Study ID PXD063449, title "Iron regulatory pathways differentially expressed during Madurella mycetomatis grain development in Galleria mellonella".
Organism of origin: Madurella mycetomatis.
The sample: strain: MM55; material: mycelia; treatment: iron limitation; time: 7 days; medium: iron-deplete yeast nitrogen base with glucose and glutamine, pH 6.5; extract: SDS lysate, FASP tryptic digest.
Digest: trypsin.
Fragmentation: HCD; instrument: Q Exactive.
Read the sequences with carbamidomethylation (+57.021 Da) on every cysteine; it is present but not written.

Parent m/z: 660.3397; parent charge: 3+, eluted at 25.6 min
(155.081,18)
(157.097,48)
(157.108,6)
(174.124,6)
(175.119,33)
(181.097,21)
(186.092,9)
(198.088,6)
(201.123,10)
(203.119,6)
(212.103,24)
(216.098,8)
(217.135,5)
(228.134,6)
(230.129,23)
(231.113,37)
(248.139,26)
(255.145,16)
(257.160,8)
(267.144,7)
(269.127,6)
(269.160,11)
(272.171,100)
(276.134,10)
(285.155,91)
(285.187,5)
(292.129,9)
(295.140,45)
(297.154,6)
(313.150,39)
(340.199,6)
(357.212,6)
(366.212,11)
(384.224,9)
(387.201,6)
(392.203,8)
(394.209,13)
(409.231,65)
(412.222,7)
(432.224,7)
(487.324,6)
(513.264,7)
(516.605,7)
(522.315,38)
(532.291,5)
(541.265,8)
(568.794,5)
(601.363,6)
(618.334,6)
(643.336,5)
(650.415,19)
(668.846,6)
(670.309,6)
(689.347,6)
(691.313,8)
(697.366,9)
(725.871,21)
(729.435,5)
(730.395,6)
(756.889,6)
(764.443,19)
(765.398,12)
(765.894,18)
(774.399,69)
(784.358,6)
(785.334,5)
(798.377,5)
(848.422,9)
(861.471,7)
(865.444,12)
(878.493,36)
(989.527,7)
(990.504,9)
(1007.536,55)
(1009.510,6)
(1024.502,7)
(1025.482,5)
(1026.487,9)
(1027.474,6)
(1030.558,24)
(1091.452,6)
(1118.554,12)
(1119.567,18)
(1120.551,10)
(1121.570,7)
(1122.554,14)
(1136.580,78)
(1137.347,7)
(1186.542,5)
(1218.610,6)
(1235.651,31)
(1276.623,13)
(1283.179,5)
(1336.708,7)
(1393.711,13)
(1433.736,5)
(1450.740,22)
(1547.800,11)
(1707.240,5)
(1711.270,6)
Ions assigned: 155.08 = int PG, 157.10 = b2, 157.11 = y1-H2O, 175.12 = y1, 198.09 = int GGT-H2O, 201.12 = int TV, 212.10 = int PGG, 216.10 = int GGT, 228.13 = int VQ, 248.14 = int QF-CO, 255.15 = y2-NH3, 257.16 = a3, 267.14 = b3-H2O, 272.17 = y2, 276.13 = int QF, 285.16 = b3, 313.15 = int PGGT, 392.20 = y3-NH3, 409.23 = y3, 412.22 = int PGGTV, 432.22 = b4, 522.32 = y4, 541.27 = int PGGTVE, 568.79 = y9++, 618.33 = y10++, 650.42 = y5, 668.85 = y11++, 697.37 = y12++, 725.87 = y13++, 765.40 = y14-H2O++, 765.89 = y14-NH3++, 774.40 = y14++, 861.47 = y7-NH3, 878.49 = y7, 989.53 = y8-H2O, 990.50 = y8-NH3, 1007.54 = y8, 1136.58 = y9, 1218.61 = y10-NH3, 1235.65 = y10, 1336.71 = y11, 1393.71 = y12, 1450.74 = y13, 1547.80 = y14
Best hit: GVQFPGGTVEENNKLHPR
Match confidence: 99%
Mods: none; Molecular formula: C86H135N27O27; Precursor error: -2.4 ppm; Share of listed intensity explained: 66%